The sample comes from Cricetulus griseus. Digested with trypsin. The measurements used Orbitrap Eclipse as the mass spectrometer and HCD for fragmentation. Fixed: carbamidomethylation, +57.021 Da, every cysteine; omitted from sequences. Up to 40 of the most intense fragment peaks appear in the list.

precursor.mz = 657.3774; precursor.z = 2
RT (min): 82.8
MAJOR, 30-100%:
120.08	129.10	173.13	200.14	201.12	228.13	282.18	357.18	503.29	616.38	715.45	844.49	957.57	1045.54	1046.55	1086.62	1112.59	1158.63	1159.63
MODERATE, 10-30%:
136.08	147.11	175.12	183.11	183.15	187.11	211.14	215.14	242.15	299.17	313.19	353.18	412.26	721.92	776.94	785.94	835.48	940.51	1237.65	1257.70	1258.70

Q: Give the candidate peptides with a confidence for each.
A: NLELEVLSLQR
Match confidence: near certain, 99%

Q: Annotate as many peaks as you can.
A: {"y1": 175.12, "y4": 503.29, "y5": 616.38, "y6": 715.45, "y7": 844.49, "y8": 957.57, "y9": 1086.62, "b2": 228.13, "b3": 357.18, "a2": 200.14}

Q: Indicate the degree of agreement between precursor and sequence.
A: Taking 657.3748 as the calculated m/z, the error equals +3.9 ppm.